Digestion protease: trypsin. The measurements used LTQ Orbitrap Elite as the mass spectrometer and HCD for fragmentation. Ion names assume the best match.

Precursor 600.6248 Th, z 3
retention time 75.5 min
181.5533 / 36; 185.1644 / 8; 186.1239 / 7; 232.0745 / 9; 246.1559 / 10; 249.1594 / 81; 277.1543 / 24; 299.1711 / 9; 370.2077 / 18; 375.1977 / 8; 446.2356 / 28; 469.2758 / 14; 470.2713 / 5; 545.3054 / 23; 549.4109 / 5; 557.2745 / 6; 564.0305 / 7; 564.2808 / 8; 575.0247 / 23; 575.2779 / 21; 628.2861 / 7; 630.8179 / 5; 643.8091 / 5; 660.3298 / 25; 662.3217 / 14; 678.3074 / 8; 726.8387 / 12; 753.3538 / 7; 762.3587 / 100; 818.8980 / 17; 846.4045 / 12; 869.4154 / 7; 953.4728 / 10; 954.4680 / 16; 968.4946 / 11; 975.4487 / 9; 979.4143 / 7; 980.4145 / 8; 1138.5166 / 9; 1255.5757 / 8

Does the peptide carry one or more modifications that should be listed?
Yes, specifically carbamidomethylation on K5.

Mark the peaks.
y2 246.1559 | a2 249.1594 | b2 277.1543 | y3 375.1977 | y4 446.2356 | y5 545.3054 | b9++ 628.2861 | y6 660.3298 | y10++ 662.3217 | y11++ 726.8387 | y12-H2O++ 753.3538 | y12++ 762.3587 | y13++ 818.8980 | y7 846.4045 | b7 954.4680 | y8 975.4487 | y9 1138.5166 | b9 1255.5757

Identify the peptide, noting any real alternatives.
YLAEK(+57.02)YEWDVAEAR
ID confidence: 85%
Also possible: none close